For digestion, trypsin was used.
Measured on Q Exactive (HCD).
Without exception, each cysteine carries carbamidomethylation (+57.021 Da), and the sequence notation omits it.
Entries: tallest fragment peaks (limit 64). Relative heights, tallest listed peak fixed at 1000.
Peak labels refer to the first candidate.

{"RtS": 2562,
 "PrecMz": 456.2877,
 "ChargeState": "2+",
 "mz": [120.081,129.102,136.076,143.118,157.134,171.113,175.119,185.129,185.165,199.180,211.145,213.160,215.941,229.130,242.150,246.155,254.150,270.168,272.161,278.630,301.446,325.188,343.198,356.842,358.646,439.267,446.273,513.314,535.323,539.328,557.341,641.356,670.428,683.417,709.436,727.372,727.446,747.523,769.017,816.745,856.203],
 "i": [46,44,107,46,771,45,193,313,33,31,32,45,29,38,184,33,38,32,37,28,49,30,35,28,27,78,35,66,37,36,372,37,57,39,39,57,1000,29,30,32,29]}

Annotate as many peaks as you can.
y7: 727.446
a2: 157.134
y5: 557.341
b2: 185.129
y1: 175.119
b3: 242.150
y4-NH3: 439.267
y6: 670.428
int(LG-CO): 143.118
int(LG): 171.113
y7-H2O: 709.436
int(GLT-H2O): 254.150
y2-NH3: 229.130
int(GLT): 272.161
b6-H2O: 535.323
y5-H2O: 539.328
y2: 246.155
int(PL): 211.145
y5-H2O++: 270.168

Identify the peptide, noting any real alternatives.
  ALGLTPLAR (0.99)

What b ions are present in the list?
b2 and b3.

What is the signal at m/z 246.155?
The peak at m/z 246.155 belongs to y2, i.e. the last 2 residues (AR), charge 1+.